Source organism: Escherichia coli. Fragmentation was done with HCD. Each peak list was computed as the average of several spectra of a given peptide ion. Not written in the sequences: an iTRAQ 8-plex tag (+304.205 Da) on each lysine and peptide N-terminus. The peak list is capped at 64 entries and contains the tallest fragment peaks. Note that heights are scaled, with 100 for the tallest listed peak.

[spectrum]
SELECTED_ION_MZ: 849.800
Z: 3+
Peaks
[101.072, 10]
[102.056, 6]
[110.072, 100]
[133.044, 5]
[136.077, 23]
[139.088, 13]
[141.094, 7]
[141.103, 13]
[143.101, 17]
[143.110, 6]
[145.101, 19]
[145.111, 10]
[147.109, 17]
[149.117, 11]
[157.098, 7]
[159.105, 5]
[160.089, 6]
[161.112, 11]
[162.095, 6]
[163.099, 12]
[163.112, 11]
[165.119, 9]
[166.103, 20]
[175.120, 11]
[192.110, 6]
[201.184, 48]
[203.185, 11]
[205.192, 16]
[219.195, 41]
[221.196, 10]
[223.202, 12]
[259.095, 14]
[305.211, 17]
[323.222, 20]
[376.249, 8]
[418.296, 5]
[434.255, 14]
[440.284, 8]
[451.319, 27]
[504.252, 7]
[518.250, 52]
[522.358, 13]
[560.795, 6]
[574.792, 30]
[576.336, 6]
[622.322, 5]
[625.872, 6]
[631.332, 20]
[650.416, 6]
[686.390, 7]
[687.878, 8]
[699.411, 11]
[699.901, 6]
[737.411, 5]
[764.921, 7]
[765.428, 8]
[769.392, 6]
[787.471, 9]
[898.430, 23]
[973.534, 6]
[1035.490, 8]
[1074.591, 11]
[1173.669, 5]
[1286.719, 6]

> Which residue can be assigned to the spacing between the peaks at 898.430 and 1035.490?
The match is histidine (H): gap 137.060, residue mass 137.059.

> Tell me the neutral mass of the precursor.
It comes to 2546.378 Da, via (m/z − 1.00728) × 3.

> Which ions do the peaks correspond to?
- y_1, 451.319
- y_2, 522.358
- y_3, 650.416
- y_4, 787.471
- y_6, 973.534
- y_7, 1074.591
- y_8, 1173.669
- b_1, 434.255
- b_3, 622.322
- b_4, 769.392
- b_5, 898.430
- b_6, 1035.490
- b_6++, 518.250
- b_7++, 574.792
- b_8++, 631.332
- b_9++, 687.878
- b_10++, 737.411
- Q immonium, 101.072
- E immonium, 102.056
- H immonium, 110.072
- whole tag, 305.211

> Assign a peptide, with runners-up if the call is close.
1) EMGFEHLLLVTGEHQAK 0.99